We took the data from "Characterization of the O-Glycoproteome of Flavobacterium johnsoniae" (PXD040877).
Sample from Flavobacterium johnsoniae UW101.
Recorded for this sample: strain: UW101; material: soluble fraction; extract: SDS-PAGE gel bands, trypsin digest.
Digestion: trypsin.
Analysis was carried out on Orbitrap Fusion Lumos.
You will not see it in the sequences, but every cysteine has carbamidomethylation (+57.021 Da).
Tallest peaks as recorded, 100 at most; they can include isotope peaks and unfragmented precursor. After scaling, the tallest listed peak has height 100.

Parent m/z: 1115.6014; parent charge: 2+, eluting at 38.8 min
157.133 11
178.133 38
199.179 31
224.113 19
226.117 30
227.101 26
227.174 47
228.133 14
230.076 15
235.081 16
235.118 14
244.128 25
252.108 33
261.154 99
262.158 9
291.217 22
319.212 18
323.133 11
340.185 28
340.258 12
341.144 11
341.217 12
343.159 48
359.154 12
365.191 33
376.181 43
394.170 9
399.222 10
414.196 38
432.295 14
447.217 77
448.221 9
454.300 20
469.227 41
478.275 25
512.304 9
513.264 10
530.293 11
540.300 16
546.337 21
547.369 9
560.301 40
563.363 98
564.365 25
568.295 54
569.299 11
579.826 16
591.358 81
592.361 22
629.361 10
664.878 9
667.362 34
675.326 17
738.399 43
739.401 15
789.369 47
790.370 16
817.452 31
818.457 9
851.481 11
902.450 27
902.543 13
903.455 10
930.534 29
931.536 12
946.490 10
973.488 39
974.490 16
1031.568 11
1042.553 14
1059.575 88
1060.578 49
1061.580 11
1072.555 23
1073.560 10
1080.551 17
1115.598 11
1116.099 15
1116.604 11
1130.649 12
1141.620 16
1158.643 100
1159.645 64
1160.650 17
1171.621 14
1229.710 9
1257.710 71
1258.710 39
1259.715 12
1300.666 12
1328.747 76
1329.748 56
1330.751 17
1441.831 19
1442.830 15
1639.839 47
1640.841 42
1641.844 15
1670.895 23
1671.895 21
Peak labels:
* 199.179 = a2
* 224.113 = internal NH-CO
* 227.101 = internal PE
* 227.174 = b2
* 228.133 = internal IN
* 230.076 = internal ND
* 235.118 = internal HP
* 244.128 = y2-NH3
* 252.108 = internal NH
* 261.154 = y2
* 262.158 = y2 iso1
* 340.185 = internal PEI
* 340.258 = b3
* 341.217 = internal LIN
* 343.159 = internal IND
* 359.154 = y3-NH3
* 365.191 = internal INH
* 376.181 = y3
* 399.222 = internal EVVA
* 414.196 = internal AIND
* 447.217 = y4
* 448.221 = y4 iso1
* 454.300 = b4
* 469.227 = internal PEIE
* 478.275 = internal LINH
* 560.301 = y5
* 563.363 = a5
* 564.365 = a5 iso1
* 568.295 = internal PEIEV
* 569.299 = internal PEIEV iso1
* 579.826 = b10++
* 591.358 = b5
* 592.361 = b5 iso1
* 629.361 = b11++
* 664.878 = b12++
* 667.362 = internal PEIEVV
* 675.326 = y6
* 789.369 = y7
* 790.370 = y7 iso1
* 817.452 = b7
* 818.457 = b7 iso1
* 902.450 = y8
* 902.543 = a8
* 903.455 = y8 iso1
* 930.534 = b8
* 931.536 = b8 iso1
* 973.488 = y9
* 974.490 = y9 iso1
* 1042.553 = b19++
* 1059.575 = b9
* 1060.578 = b9 iso1
* 1061.580 = b9 iso2
* 1072.555 = y10
* 1073.560 = y10 iso1
* 1115.598 = p++
* 1116.099 = p++ iso1
* 1116.604 = p++ iso2
* 1130.649 = a10
* 1141.620 = b10-NH3
* 1158.643 = b10
* 1159.645 = b10 iso1
* 1160.650 = b10 iso2
* 1171.621 = y11
* 1229.710 = a11
* 1257.710 = b11
* 1258.710 = b11 iso1
* 1259.715 = b11 iso2
* 1300.666 = y12
* 1328.747 = b12
* 1329.748 = b12 iso1
* 1330.751 = b12 iso2
* 1441.831 = b13
* 1442.830 = b13 iso1
* 1639.839 = y15
* 1640.841 = y15 iso1
* 1641.844 = y15 iso2
* 1670.895 = b15
* 1671.895 = b15 iso1
Leading candidate: LLINHPEIEVVAINDIADNK
Certainty: 99%
PTMs: none; Monoisotopic mass: 2229.2005 Da; Precursor error: -5.5 ppm; Intensity explained: 87%; Bonds covered: 17 of 19; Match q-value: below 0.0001; Protein: Glyceraldehyde-3-phosphate dehydrogenase, type I (Fjoh_0228, A5FNG0); Position in protein: 20-39; Protein's organism: Flavobacterium johnsoniae; Precursor neutral mass: 2229.188 Da; Residues the ladder does not order: P6-E7